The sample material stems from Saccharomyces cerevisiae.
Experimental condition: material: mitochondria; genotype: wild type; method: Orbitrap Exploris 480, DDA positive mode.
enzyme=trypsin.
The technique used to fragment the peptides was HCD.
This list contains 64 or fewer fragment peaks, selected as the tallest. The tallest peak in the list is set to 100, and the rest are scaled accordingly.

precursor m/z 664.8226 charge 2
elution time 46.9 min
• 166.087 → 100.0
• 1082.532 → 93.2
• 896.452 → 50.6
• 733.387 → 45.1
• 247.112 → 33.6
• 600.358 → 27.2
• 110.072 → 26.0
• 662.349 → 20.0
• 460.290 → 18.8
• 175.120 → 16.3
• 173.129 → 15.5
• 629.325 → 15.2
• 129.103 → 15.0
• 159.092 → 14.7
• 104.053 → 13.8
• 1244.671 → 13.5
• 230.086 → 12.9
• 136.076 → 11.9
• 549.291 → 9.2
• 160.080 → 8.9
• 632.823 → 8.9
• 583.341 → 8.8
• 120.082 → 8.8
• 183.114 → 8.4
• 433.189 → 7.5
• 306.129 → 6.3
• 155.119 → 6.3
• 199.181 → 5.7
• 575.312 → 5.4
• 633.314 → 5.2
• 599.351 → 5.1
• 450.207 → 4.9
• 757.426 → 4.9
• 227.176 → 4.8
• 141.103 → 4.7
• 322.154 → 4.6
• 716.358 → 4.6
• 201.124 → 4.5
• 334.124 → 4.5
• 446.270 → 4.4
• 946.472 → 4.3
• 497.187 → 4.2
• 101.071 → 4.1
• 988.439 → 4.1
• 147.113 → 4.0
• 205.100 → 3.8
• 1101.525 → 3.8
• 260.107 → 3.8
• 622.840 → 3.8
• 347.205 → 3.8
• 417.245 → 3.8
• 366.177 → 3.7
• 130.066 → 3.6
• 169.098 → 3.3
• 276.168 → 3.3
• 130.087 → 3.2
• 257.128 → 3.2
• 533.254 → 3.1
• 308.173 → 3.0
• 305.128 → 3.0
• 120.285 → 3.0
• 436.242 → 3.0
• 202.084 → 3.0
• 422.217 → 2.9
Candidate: VM[Oxidation]WYASDLATR
Confidence: 99%
Mods: oxidation on M2
Monoisotopic mass: 1327.6231 Da
Precursor error: +5.7 ppm
Intensity explained: 49%
Cleavages seen: 9 of 10
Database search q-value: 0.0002
Protein: Glutathione reductase (GLR1, P41921)
Location: 71-81
Organism: Saccharomyces cerevisiae
Observed mass: 1327.631 Da
Order taken from the database: V1-M2
Explained peaks: 1082.532 y9, 896.452 y8, 733.387 y7, 247.112 b2, 662.349 y6, 460.290 y4, 175.120 y1, 159.092 imm W, 104.053 imm M, 136.076 imm Y, 632.823 p-CH4SO++, 183.114 b2-CH4SO, 433.189 b3, 306.129 M[Oxidation]W-CO internal, 575.312 y5, 716.358 y7-NH3, 334.124 M[Oxidation]W internal, 497.187 M[Oxidation]WY internal, 347.205 y3, 276.168 y2, 533.254 y9-NH3++